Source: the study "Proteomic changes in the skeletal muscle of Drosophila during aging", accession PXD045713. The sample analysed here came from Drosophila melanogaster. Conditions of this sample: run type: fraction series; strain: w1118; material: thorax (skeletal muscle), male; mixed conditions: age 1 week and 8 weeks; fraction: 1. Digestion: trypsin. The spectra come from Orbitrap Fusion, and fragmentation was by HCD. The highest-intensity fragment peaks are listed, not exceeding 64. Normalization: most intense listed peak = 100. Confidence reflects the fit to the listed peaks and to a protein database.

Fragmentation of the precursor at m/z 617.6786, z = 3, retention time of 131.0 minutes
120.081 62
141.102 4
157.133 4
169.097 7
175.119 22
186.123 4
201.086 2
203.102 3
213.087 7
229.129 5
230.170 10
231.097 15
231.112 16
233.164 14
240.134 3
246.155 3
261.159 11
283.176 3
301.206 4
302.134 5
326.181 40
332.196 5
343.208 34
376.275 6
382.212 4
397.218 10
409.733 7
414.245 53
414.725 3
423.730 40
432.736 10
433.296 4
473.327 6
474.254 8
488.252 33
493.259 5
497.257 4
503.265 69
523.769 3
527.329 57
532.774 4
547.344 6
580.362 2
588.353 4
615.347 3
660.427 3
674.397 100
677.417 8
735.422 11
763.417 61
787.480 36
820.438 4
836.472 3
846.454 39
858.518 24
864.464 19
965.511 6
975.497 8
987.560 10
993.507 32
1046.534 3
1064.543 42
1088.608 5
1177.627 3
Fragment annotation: {"y1 +R": 175.12, "y2 +A": 246.16, "y3 +P": 343.21, "y4 +A": 414.25, "y5 +L": 527.33, "y6 +F": 674.40, "y7 +I": 787.48, "y8 +A": 858.52, "y9 +E": 987.56, "y10 +T": 1088.61, "b1 +[TMT6plex]-A": 301.21, "b3 +SD": 503.27, "b5 +LF": 763.42, "b6 +T": 864.46, "b7 +E": 993.51, "b8 +A": 1064.54, "b9 +I": 1177.63, "y2-NH3": 229.13, "y3-NH3": 326.18, "y4-NH3": 397.22, "b6-H2O": 846.45, "b7-H2O": 975.50, "b8-H2O": 1046.53, "a5": 735.42, "a6": 836.47, "a7": 965.51, "int. AP-CO": 141.10, "int. AP": 169.10, "int. EA": 201.09, "int. TE-CO": 203.10, "int. TE-H2O": 213.09, "int. TE": 231.10, "int. LF-CO": 233.16, "int. APA": 240.13, "int. LF": 261.16, "int. TEA": 302.13, "int. AIF": 332.20, "immonium F": 120.08, "cleaved tag": 230.17}
Peptide call: [TMT6plex]-ASDLFTEAIFLAPAR
How sure: high, 99%
Lower-ranked matches: n/a
Mods: a TMT 6/10/11-plex tag on the N-terminus; Chemical formula: C83[13C]4H136N19[15N]O24; Calculated monoisotopic mass: 1850.0141 Da; Precursor mass error: -0.1 ppm; Matched intensity: 81%